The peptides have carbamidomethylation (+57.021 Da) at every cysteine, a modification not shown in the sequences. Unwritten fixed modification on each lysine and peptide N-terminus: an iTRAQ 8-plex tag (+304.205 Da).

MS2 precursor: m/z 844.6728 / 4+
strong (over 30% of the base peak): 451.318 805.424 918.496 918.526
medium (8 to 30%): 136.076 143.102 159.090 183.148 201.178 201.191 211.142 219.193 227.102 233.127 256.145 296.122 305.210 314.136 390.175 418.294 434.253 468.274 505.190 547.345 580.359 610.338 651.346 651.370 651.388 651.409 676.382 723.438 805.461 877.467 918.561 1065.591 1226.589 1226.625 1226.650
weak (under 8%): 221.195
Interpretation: ELEELFSTAPESPWTGAPYEDAAEK, probability 90%
Formula: C138[13C]14H227N33[15N]2O51
Calculated mass: 3374.6656 Da
Mass error: -1.0 ppm
Backbone bonds with an ion: 10 of 24
Peak annotations: 451.318: y1, 580.359: y2, 651.388: y3, 1226.625: y8, 434.253: b1, 547.345: b2, 676.382: b3, 805.424: b4, 918.496: b5, 1065.591: b6, 227.102: internal-PE, 296.122: internal-PES-H2O, 314.136: internal-PES, 505.190: internal-PYED, 136.076: Imm-Y, 159.090: Imm-W

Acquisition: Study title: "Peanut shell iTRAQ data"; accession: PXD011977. Organism of origin: Arachis hypogaea. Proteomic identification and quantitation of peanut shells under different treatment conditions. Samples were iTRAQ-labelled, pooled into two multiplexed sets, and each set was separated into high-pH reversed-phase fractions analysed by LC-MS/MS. Experimental condition: run type: fraction series; material: shell; extract: high-pH reversed-phase peptide fraction; itraq channels: mixed treatment conditions. Digested with trypsin. The instrument used was TripleTOF 5600.